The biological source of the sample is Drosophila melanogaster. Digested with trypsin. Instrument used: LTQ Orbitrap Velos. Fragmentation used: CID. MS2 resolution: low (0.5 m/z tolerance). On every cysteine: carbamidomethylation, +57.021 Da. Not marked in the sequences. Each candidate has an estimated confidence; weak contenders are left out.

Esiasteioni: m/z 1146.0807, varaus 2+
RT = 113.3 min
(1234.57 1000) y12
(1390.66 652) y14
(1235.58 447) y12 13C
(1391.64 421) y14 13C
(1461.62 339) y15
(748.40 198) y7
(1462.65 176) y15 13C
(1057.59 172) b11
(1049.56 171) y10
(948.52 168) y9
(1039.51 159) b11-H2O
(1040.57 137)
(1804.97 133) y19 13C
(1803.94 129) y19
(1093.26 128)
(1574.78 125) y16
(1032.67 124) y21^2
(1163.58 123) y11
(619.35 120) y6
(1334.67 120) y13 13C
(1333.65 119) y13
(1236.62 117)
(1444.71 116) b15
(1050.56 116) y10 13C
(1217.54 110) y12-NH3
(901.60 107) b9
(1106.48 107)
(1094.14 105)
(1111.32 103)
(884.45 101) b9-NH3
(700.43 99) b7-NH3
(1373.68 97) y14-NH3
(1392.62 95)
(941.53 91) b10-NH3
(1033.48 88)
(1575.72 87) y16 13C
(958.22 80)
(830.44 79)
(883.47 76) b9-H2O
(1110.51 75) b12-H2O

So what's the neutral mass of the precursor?
2290.147 Da = 2 × (m/z − 1.00728).

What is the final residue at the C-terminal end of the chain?
Lysine [K].

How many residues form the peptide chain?
It has 23 residues.

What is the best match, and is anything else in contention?
#1 QVFLGGDLAGVANTTVESVNDGK, 99%

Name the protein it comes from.
Dihydropyrimidine dehydrogenase [NADP(+)] (su(r), Q4TWT4), residues 473 to 495.